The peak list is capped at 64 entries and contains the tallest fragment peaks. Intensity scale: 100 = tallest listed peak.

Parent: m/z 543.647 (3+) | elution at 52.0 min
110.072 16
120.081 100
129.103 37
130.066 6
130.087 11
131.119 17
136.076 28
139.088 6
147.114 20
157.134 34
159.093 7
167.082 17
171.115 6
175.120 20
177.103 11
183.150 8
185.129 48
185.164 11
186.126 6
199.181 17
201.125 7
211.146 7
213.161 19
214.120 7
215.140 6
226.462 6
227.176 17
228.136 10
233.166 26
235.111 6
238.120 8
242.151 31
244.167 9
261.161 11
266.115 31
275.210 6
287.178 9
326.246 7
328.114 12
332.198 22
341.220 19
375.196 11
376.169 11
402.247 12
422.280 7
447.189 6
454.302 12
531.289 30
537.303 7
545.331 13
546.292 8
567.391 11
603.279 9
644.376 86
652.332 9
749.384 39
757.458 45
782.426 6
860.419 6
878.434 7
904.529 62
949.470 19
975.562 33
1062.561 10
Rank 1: LQVLIIAEPDDFKK (99%)
PTMs: none
Chemical formula: C76H125N17O22
Explained intensity: 34%
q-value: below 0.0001
Observed mass: 1627.919 Da
What each peak is: 120.081 [immonium F] | 129.103 [y1-H2O] | 130.087 [y1-NH3] | 147.114 [y1] | 242.151 [b2] | 275.210 [y2] | 326.246 [internal VLI] | 328.114 [internal PDD] | 341.220 [b3] | 375.196 [y6^2+] | 422.280 [y3] | 454.302 [b4] | 537.303 [y4] | 567.391 [b5] | 603.279 [internal PDDFK] | 652.332 [y5] | 749.384 [y6] | 860.419 [y7-H2O] | 878.434 [y7] | 949.470 [y8] | 1062.561 [y9]

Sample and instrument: For digestion, trypsin was used. Method used for fragmentation: HCD.